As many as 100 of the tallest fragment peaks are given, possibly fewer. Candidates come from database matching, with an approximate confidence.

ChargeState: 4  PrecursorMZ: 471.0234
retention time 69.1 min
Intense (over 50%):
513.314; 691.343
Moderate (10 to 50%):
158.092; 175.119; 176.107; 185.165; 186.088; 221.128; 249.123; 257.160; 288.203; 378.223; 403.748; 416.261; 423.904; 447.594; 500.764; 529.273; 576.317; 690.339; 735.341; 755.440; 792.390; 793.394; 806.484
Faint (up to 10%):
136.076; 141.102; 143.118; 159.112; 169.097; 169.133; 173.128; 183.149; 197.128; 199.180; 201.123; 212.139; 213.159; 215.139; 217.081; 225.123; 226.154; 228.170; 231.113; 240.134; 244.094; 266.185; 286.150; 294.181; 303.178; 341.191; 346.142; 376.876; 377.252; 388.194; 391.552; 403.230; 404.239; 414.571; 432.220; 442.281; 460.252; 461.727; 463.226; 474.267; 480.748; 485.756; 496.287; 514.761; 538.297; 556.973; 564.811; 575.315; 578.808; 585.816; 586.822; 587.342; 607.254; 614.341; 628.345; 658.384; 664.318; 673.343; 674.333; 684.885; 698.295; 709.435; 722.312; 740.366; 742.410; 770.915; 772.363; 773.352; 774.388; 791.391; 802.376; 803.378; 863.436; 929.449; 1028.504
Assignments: 175.119 (y1 +R) | 303.178 (y2 +Q) | 416.261 (y3 +L) | 513.314 (y4 +P) | 257.160 (y4^2+) | 709.435 (y6 +PV) | 806.484 (y7 +P) | 403.748 (y7^2+) | 770.915 (y13^2+) | 556.973 (y14^3+ +K) | 213.159 (b2 +LV) | 538.297 (b9^2+) | 586.822 (b10^2+ +P) | 391.552 (b10^3+) | 423.904 (b11^3+ +P) | 684.885 (b12^2+ +V) | 158.092 (y1-NH3) | 286.150 (y2-NH3) | 496.287 (y4-NH3) | 185.165 (a2) | 294.181 (internal PPV) | 735.341 (internal PEENHK)
Potential peptides:
* LVKPEENHKPPVPLQR (confident)
Modified residues: none
Chemical formula: C85H141N25O23
Precursor mass error: +0.7 ppm
Bond coverage: 9 of 15
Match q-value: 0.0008
Neutral mass: 1880.064 Da
Likely co-fragmented peptide: FTDTADLR (2+, m/z 469.73): 249.123 (b2) | 288.203 (y2) | 403.230 (y3) | 474.267 (y4) | 575.315 (y5) | 690.339 (y6) | 791.391 (y7)

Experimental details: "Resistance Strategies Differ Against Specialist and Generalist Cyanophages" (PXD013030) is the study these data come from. The peptides come from proteins digested with trypsin. Data were collected with HCD fragmentation on Q Exactive.